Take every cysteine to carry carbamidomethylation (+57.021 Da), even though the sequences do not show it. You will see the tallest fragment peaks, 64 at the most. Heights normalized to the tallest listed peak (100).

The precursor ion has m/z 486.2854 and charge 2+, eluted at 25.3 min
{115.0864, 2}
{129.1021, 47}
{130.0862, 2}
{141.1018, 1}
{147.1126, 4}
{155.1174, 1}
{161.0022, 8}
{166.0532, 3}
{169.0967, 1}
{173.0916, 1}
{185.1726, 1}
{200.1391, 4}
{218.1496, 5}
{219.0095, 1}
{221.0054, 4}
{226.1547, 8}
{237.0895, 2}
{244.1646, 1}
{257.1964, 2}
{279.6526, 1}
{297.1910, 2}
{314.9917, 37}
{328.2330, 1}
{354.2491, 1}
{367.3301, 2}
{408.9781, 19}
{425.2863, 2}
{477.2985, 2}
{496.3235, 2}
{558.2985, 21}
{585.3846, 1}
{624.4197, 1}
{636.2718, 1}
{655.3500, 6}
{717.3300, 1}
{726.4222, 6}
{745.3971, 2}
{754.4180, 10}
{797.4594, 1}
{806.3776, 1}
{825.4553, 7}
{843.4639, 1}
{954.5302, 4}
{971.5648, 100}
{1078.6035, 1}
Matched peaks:
y(1) 147.1126
y(2) 218.1496
b(6) 655.3500
b(7) 754.4180
b(8) 825.4553
y(1)-H2O 129.1021
y(1)-NH3 130.0862
a(2) 200.1391
a(7) 726.4222
a(8) 797.4594
p 971.5648
Interpretation: QVANKNVAK
How sure: likely
Also possible: RISSNPVAK, long shot
Neutral mass: 970.556 Da

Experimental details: organism=Homo sapiens. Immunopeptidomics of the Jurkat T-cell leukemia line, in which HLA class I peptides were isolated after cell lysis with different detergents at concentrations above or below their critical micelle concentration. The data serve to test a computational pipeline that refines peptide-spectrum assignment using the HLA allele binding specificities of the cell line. Sample conditions: strain: Jurkat; material: cells; health: T-cell acute lymphoblastic leukemia; treatment: lysis with Triton X-100; dose: 0.113% (w/v); detergent concentration: high relative to critical micelle concentration; extract: HLA class I immunoprecipitation (W6/32); fraction: pooled even fractions. Sample preparation did not include digestion with a protease. Instrument used: Orbitrap Fusion Lumos.